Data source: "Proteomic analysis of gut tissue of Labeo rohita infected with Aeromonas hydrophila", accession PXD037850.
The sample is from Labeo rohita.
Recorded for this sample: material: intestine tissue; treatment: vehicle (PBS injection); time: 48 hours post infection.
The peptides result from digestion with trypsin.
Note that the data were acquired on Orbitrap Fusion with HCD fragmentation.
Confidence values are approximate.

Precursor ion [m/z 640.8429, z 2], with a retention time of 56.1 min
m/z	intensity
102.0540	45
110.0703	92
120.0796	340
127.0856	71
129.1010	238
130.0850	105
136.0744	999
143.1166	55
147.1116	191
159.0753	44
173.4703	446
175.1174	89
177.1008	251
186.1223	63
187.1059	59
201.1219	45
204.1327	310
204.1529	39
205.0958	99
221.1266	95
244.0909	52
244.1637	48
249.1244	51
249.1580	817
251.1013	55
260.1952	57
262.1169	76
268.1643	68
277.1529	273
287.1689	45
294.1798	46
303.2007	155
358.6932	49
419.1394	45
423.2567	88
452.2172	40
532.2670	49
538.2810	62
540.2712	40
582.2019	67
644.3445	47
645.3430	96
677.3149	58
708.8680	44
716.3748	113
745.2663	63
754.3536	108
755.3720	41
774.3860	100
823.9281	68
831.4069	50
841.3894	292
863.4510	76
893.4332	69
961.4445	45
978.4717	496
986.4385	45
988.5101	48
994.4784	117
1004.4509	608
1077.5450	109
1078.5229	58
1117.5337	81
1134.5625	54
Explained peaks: 147.1116 -> y1 +K, 204.1327 -> y2 +G, 303.2007 -> y3 +V, 645.3430 -> b6, 716.3748 -> b7 +A, 358.6932 -> b7++, 863.4510 -> b8 +F, 978.4717 -> b9 +D, 1077.5450 -> b10 +V, 1134.5625 -> b11 +G, 129.1010 -> y1-H2O, 130.0850 -> y1-NH3, 186.1223 -> y2-H2O, 187.1059 -> y2-NH3, 961.4445 -> b9-NH3, 1117.5337 -> b11-NH3, 262.1169 -> internal GFG, 120.0796 -> imm(F)
Match: RGFGNIAFDVGK (prob. 0.99)
Mods: none
Precursor mass error: +3.1 ppm
Explained intensity: 30%
From protein: Fibrinogen beta chain (H4Q32_005524, A0ABQ8N0V5)
Species: Labeo rohita
Neutral mass: 1279.671 Da
Residues the ladder does not order: R1-I6